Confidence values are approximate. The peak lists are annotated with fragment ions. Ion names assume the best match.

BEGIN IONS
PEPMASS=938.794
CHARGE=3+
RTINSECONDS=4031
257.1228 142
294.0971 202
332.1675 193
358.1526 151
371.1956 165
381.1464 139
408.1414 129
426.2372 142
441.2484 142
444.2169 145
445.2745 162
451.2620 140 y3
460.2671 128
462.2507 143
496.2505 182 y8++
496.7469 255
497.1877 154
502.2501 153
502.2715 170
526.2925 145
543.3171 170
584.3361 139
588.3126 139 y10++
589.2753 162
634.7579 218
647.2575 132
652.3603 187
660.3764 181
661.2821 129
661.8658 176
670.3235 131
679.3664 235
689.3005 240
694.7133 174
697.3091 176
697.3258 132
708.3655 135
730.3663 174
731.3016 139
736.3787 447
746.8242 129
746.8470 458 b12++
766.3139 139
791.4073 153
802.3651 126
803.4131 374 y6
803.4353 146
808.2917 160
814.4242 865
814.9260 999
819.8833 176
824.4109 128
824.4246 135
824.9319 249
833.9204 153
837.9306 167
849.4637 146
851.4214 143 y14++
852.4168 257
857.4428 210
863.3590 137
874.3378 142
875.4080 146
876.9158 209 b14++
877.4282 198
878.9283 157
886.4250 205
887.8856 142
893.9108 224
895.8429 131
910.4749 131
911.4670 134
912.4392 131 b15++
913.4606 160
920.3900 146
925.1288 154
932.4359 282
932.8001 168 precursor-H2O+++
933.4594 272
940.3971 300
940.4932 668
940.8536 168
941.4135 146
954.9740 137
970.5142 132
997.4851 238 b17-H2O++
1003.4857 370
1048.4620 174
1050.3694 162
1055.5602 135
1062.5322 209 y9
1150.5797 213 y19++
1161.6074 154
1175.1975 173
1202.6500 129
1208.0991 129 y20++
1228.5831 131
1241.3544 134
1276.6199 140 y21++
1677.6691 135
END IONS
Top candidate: VYHDMTRPITDYFIATSHNTYIR - probable
Bond coverage: 10 of 22; Observed mass: 2813.360 Da; Order not fixed by the main ion series: V1-Y2, M5-I9, T10-Y12, T16-S17, H18-T20, Y21-R23

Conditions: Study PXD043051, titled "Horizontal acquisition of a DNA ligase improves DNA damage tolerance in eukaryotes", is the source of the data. Organism(s): Adineta vaga. Proteins were subjected to digestion with trypsin. Measurements were performed with timsTOF Pro as the instrument.